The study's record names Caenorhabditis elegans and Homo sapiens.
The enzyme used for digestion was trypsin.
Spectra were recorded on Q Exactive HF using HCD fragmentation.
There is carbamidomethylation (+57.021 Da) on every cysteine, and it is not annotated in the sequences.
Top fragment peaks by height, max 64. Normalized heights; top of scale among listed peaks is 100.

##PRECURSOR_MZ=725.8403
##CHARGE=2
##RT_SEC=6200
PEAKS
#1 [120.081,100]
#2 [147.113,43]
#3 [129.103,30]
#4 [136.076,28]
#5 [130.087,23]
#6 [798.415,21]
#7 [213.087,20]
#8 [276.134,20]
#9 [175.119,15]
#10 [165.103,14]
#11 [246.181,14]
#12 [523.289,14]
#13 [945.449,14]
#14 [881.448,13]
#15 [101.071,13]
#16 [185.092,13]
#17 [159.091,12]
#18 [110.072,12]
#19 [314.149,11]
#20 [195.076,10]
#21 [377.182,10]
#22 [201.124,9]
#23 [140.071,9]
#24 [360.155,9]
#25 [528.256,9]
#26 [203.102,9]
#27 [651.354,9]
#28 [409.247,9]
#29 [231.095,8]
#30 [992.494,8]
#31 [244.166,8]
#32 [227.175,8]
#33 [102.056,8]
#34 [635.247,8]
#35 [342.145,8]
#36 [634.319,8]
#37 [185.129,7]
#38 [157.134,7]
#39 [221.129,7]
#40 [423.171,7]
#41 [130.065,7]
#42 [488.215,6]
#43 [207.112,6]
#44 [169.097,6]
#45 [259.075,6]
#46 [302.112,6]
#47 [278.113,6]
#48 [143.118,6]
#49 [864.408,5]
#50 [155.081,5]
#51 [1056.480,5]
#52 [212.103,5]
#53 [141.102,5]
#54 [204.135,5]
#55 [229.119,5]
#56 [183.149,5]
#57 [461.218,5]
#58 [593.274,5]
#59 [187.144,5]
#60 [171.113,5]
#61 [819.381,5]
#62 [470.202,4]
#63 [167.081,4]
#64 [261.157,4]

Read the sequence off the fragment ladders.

Precursor at m/z 725.8403 and 2+, hence neutral mass 1449.666 Da.

With water plus a proton (19.018) as the starting point, the y ladder from the C-terminus reads:
y1 147.113: +128.095 = K
y2 246.181: +99.068 = V
y3 409.247: +163.066 = Y
y4 523.289: +114.042 = N
y5 651.354: +128.065 = Q
y6 798.415: +147.061 = F
y7 945.449: +147.034 = M(+15.99)
Intact peptide (MH+) less the final y ion: 505.22 = an open gap

So far the sequence reads [505.22]M[Oxidation]FQNYVK, with masses in place of the unread parts.

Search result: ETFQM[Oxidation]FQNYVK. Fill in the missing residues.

- ETFQ: calculated 505.217, observed 505.22
Total: 1449.660 Da calculated, 1449.666 Da from the precursor.

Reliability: almost certain
Annotation:
| m/z | ion |
|---|---|
| 147.113 | y1 |
| 246.181 | y2 |
| 409.247 | y3 |
| 523.289 | y4 |
| 651.354 | y5 |
| 798.415 | y6 |
| 945.449 | y7 |
| 231.095 | b2 |
| 129.103 | y1-H2O |
| 130.087 | y1-NH3 |
| 634.319 | y5-NH3 |
| 881.448 | y7-CH4SO |
| 1056.480 | y8-NH3 |
| 213.087 | b2-H2O |
| 360.155 | b3-H2O |
| 488.215 | b4-H2O |
| 635.247 | b5-H2O |
| 102.056 | a1 |
| 203.102 | a2 |
| 276.134 | int(FQ) |
| 278.113 | int(NY) |
| 377.182 | int(TFQ) |
| 423.171 | int(FQM[Oxidation]) |
| 101.071 | Q immonium |
| 120.081 | F immonium |
| 136.076 | Y immonium |